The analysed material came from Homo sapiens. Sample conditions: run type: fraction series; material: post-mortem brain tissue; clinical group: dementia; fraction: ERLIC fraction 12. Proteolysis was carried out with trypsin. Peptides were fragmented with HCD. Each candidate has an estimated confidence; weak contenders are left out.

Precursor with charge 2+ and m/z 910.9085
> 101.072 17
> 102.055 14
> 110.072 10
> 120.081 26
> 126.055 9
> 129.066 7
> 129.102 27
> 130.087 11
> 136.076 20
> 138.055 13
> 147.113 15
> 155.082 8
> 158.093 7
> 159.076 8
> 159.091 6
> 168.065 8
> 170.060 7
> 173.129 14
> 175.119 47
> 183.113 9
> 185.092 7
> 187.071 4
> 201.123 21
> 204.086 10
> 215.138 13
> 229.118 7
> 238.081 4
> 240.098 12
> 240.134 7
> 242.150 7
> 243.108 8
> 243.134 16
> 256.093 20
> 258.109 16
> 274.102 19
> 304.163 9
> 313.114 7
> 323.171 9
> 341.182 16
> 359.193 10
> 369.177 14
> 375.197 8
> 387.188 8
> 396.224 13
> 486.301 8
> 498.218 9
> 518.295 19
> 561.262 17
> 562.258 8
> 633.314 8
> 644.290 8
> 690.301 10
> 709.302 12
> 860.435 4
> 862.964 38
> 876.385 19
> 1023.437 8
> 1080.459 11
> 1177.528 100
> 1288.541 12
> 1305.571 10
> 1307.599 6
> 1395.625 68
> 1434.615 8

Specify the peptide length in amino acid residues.
Its length is 16 residues.

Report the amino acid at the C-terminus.
Arginine (R).

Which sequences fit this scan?
EGSLEQPGFWEGEAER
Match probability: 0.99

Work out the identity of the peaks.
* 101.072 = imm Q
* 102.055 = a1
* 120.081 = imm F
* 155.082 = int(PG)
* 158.093 = y1-NH3
* 159.076 = a2
* 159.091 = imm W
* 173.129 = int(SL-CO)
* 175.119 = y1
* 183.113 = int(SL-H2O)
* 187.071 = b2
* 201.123 = int(SL)
* 215.138 = int(LE-CO)
* 240.098 = int(EQ-H2O)
* 243.134 = int(LE)
* 256.093 = b3-H2O
* 258.109 = int(EQ)
* 274.102 = b3
* 304.163 = y2
* 359.193 = a4
* 369.177 = b4-H2O
* 375.197 = y3
* 387.188 = b4
* 498.218 = b5-H2O
* 561.262 = y5
* 644.290 = b6
* 690.301 = y6
* 709.302 = y12-NH3++
* 876.385 = y7
* 1023.437 = y8
* 1080.459 = y9
* 1177.528 = y10
* 1288.541 = y11-NH3
* 1305.571 = y11
* 1434.615 = y12

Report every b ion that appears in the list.
b2, b3, b4 and b6.

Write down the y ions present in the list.
y1, y2, y3, y5, y6, y7, y8, y9, y10, y11 and y12.

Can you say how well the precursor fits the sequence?
The calculated m/z equals 910.9079; accordingly, the error equals +0.6 ppm.

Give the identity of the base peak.
m/z 1177.528 is labelled y10, which refers to the last 10 residues (PGFWEGEAER), charge 1+.